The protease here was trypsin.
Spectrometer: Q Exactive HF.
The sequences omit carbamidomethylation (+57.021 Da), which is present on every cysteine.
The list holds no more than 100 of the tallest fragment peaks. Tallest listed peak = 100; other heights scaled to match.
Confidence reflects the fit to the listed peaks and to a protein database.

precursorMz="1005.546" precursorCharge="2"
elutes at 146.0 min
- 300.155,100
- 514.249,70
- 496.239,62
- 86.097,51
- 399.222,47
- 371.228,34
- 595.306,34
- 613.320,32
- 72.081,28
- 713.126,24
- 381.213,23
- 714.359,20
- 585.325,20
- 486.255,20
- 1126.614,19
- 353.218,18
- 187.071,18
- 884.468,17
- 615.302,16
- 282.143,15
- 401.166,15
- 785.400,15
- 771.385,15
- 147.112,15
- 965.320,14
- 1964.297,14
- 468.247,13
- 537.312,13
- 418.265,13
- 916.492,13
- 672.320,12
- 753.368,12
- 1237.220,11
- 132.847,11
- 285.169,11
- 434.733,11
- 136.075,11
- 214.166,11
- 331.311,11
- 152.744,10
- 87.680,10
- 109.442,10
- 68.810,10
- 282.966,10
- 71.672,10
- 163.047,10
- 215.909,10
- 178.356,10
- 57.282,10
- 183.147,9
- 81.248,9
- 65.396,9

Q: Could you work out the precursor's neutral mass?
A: Subtract 1.00728 from the m/z and multiply the result by 2: 2009.077 Da.

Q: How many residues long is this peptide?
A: Its length is 19 residues.

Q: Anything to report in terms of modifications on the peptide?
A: No, there is none to report.

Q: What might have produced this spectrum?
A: EGLVDVTGIPLSTYFSAIK (99%)

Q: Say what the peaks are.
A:
ion	m/z
V immonium	72.081
L/I immonium	86.097
Y immonium	136.075
y1	147.112
b2	187.071
b3-H2O	282.143
b3	300.155
a4	371.228
b4-H2O	381.213
b4	399.222
y4	418.265
a5	486.255
b5-H2O	496.239
b5	514.249
a6	585.325
b6-H2O	595.306
b6	613.320
b7	714.359
b8-H2O	753.368
b8	771.385
b9	884.468
y10	1126.614

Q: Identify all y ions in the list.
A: y1, y4 and y10.

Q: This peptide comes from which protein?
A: glycerol kinase (CNAG_01155, J9VTF3), residues 350 to 368.